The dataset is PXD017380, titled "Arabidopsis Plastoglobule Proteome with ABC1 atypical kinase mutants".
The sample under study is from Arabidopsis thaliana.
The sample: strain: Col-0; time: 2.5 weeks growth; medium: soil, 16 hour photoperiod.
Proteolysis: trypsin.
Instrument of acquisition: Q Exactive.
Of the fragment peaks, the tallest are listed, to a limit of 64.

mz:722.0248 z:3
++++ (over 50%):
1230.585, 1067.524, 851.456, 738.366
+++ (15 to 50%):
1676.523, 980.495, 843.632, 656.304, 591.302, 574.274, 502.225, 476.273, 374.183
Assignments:
476.273 y4
591.302 y5 +D
738.366 y6 +F
851.456 y7 +L
980.495 y8 +E
1067.524 y9 +S
1230.585 y10 +Y
574.274 y5-NH3
Ranking:
1. IFPEFQATYSELFDSLEK 90%
Calculated mass: 2163.0412 Da | Precursor mass error: +5.2 ppm | Bond coverage: 7 of 17 | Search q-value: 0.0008 | Residues whose order the peaks leave open: I1-T8, S15-K18